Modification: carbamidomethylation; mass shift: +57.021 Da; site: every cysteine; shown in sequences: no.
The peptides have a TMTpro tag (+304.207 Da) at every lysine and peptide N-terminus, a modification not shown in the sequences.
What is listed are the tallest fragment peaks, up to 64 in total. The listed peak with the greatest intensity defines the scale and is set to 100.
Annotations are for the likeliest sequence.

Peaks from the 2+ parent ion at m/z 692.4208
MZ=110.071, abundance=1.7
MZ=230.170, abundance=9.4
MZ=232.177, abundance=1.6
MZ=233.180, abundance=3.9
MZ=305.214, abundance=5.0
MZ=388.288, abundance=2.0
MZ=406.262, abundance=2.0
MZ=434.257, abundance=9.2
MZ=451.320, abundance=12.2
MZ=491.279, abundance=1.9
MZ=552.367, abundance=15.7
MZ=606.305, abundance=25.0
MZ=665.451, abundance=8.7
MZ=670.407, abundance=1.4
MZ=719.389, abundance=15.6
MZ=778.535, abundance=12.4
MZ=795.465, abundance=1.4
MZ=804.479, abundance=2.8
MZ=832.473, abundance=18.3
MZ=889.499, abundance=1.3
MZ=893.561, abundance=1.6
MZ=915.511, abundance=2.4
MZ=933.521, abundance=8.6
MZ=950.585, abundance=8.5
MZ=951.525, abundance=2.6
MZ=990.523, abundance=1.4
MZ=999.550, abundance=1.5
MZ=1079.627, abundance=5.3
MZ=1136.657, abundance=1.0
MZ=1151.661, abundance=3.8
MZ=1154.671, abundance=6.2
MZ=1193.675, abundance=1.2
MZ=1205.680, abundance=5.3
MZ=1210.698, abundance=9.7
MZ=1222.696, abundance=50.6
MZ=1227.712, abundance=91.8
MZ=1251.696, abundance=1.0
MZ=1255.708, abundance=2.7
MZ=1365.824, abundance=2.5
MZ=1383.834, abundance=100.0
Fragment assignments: 305.214 [tag ion], 406.262 [a1], 434.257 [b1], 451.320 [y1], 491.279 [b2], 552.367 [y2], 606.305 [b3], 665.451 [y3], 719.389 [b4], 778.535 [y4], 804.479 [a5], 832.473 [b5], 893.561 [y5], 915.511 [b6-H2O], 933.521 [b6], 950.585 [y6], 1383.834 [precursor]
Best match: EGDLLTK
ID confidence: very high
Runners-up: nothing close
Calculated monoisotopic mass: 1382.8266 Da
Precursor mass error: +0.3 ppm
Observed mass: 1382.827 Da
Residues whose order the peaks leave open: none

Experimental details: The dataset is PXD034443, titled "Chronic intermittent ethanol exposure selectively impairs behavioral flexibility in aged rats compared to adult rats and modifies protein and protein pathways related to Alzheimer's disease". In terms of species, the sample is from Rattus norvegicus. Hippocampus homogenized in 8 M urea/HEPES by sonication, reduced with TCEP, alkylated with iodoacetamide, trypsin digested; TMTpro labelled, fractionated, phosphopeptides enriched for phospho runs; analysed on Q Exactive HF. The proteins were cleaved with trypsin. Instrument: Q Exactive HF.